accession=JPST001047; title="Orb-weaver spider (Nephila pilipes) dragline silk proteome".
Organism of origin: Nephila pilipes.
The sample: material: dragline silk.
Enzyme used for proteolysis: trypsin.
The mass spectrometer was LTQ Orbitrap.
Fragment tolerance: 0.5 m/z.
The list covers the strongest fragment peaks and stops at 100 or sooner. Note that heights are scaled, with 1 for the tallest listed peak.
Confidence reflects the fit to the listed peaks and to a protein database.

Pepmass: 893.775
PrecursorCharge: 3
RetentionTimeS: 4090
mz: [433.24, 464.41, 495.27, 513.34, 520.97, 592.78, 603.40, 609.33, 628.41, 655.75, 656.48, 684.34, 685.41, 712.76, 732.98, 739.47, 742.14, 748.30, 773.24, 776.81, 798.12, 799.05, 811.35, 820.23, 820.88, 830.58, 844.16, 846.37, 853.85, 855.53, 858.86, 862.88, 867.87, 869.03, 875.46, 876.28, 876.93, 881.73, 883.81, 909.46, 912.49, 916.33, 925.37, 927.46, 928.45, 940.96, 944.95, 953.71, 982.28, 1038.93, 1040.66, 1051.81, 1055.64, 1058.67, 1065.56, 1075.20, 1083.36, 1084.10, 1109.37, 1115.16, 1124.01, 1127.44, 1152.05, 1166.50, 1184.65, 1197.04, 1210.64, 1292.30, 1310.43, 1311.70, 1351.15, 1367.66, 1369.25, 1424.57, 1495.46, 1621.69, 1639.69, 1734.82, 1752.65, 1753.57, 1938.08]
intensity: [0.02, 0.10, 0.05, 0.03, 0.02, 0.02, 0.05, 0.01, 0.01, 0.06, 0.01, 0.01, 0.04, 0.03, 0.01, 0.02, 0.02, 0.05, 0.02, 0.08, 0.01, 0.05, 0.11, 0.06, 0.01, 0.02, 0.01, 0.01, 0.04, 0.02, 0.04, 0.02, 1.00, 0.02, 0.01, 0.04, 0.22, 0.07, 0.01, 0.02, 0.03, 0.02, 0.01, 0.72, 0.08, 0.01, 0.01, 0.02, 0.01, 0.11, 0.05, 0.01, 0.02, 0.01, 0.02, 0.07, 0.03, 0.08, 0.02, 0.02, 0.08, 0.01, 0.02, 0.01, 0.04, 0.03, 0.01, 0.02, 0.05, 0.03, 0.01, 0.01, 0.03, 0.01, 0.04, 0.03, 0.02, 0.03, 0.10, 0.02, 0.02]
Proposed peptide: GGGGGGGIGGN(+0.98)GGGGINLGGAGSLPGGLGLGDGGK
Confidence: very likely
Competing matches: n/a
Modifications: deamidation on N11; Share of listed intensity explained: 82%; Bond coverage: 17 of 34; Measured neutral mass: 2678.303 Da; Order not shown by the fragments: G2-I8, G9-N11, N17-L18, G27-L28, G29-L30, G31-K35
Ion assignments:
m/z 433.24: y5
m/z 464.41: y11(2+)
m/z 495.27: b8-H2O
m/z 513.34: b8
m/z 520.97: y12(2+)
m/z 592.78: y14(2+)
m/z 603.40: y7
m/z 655.75: b18(2+)
m/z 685.41: y17(2+)
m/z 712.76: b20(2+)
m/z 748.30: b21(2+)
m/z 773.24: y9
m/z 776.81: b22(2+)
m/z 799.05: y19(2+)
m/z 811.35: b23-H2O(2+)
m/z 830.58: y10
m/z 855.53: y20(2+)
m/z 867.87: b24-H2O(2+)
m/z 876.93: b24(2+)
m/z 909.46: y11-H2O
m/z 912.49: y22(2+)
m/z 927.46: y11
m/z 928.45: y11 M+1
m/z 1038.93: b28(2+)
m/z 1040.66: y12
m/z 1075.20: y27-H2O(2+)
m/z 1083.36: b16
m/z 1084.10: y27(2+)
m/z 1115.16: b30-H2O(2+)
m/z 1124.01: b30(2+)
m/z 1184.65: y14
m/z 1310.43: b18
m/z 1311.70: y34(2+)
m/z 1367.66: b19
m/z 1495.46: b21
m/z 1621.69: b23-H2O
m/z 1639.69: b23
m/z 1734.82: b24-H2O
m/z 1752.65: b24
m/z 1753.57: b24 M+1
m/z 1938.08: y24